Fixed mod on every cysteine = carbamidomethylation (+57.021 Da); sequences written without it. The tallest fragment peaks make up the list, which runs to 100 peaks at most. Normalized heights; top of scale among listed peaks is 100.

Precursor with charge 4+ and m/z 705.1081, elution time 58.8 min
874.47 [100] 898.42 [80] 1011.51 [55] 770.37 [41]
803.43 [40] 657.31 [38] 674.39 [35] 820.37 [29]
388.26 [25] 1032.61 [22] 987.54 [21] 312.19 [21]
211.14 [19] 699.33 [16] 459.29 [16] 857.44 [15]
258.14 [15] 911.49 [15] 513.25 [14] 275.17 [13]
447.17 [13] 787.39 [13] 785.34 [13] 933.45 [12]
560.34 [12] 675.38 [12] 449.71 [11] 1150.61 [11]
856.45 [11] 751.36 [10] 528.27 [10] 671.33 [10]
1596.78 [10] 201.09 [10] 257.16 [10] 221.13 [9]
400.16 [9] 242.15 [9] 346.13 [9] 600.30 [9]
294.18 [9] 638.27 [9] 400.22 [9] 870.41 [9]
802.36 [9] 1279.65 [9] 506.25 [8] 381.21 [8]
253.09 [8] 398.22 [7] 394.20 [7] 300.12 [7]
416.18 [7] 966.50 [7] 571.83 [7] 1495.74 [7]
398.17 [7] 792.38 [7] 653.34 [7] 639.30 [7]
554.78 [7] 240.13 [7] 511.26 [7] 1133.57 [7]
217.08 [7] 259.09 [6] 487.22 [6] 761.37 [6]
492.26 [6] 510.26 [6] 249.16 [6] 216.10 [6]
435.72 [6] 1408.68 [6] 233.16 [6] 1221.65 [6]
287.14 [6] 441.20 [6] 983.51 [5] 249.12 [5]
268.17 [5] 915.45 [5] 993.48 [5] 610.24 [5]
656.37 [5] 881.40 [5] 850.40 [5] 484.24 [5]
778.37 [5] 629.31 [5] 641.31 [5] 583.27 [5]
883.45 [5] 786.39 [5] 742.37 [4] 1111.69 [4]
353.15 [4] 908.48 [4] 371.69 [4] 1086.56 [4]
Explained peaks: int(AE) at 201.09 | int(LP) at 211.14 | int(NT) at 216.10 | int(SE) at 217.08 | a2 at 233.16 | int(QL) at 242.15 | int(HD) at 253.09 | y2-18 at 257.16 | y2-17 at 258.14 | int(EE) at 259.09 | y2 at 275.17 | int(NTA) at 287.14 | int(PIT-18) at 294.18 | int(PIT) at 312.19 | int(SEE) at 346.13 | y3 at 388.26 | b3 at 398.22 | int(FHD) at 400.16 | int(NTAL) at 400.22 | int(AENT) at 416.18 | b7-17^2 at 441.20 | int(TSEE) at 447.17 | b7^2 at 449.71 | y4 at 459.29 | b8^2 at 506.25 | b4 at 513.25 | int(PITSE) at 528.27 | b9^2 at 554.78 | y5 at 560.34 | b11-17^2 at 653.34 | y6-18 at 656.37 | a5 at 671.33 | y6 at 674.39 | b5 at 699.33 | a6 at 742.37 | b13-17^2 at 761.37 | b6 at 770.37 | y7 at 803.43 | y8-18 at 856.45 | y8-17 at 857.44 | y8 at 874.47 | b7-17 at 881.40 | b7 at 898.42 | a8 at 983.51 | y9 at 987.54 | b8 at 1011.51 | y10 at 1150.61 | b10 at 1221.65 | y11 at 1279.65 | y12 at 1408.68 | y13 at 1495.74 | y14 at 1596.78
Assignment: IFHDWAQLPITSEEYIAENTALQK
Confidence in the match: 99%
Formula: C129H193N31O40
Theoretical neutral mass: 2816.4021 Da
Precursor error: +0.4 ppm
Intensity explained: 67%
Bond coverage: 20 of 23
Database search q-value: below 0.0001
Measured neutral mass: 2816.403 Da

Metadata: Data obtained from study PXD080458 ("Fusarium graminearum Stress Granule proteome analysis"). In terms of species, the sample is from Fusarium graminearum. Stress granule-enriched fraction separated by SDS-PAGE; bands excised and trypsin digested; EASY-nLC-1000 with PepMap C18, 90 min gradient; Q Exactive, positive mode, data-dependent top-10 HCD. Recorded for this sample: extract: stress granule-enriched fraction. Protease used: trypsin. Spectra from Q Exactive.